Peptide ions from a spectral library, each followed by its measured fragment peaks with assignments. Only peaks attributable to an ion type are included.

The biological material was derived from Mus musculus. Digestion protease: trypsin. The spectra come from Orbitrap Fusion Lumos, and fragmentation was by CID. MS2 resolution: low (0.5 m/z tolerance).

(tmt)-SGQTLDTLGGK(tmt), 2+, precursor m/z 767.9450
376.3	9	y1
433.4	11	y2
490.3	38	y3
502.3	18	b3
603.4	32	y4
704.5	99	y5
705.5	18	y5 isotope
716.5	24	b5
759.1	42	precursor-H2O++
819.5	36	y6
831.5	100	b6
832.5	15	b6 isotope
932.6	32	y7
1027.6	8	b8-H2O
1033.6	23	y8
1045.6	22	b8
1102.6	13	b9
1218.7	14	y10
Probability: 99%

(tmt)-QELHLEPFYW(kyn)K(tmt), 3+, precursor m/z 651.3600
369.3	22	b4++
376.2	34	y1
487.4	51	y5++
490.4	100	b6++
538.9	12	b7++
566.4	28	y2
567.3	10	y2 isotope
600.3	13	b3
612.6	15	b8++
729.4	20	y3
730.4	9	y3 isotope
737.5	11	b4
850.5	9	b5
973.5	46	y5
974.5	32	y5 isotope
979.5	28	b6
980.6	19	b6 isotope
Probability: 90%

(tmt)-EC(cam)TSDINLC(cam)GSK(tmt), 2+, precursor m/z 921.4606
520.3	14	y3
680.3	30	y4
793.5	21	y5
822.4	100	b5
823.2	15	b5 isotope
889.4	11	y6-H2O
890.5	19	y6-NH3
907.4	25	y6
912.3	15	precursor-H2O++
935.4	16	b6
1020.5	79	y7
1049.4	26	b7
1162.5	17	b8
1222.6	24	y9
1322.6	11	b9
1323.6	18	y10
1483.7	19	y11
1484.7	13	y11 isotope
Probability: 99%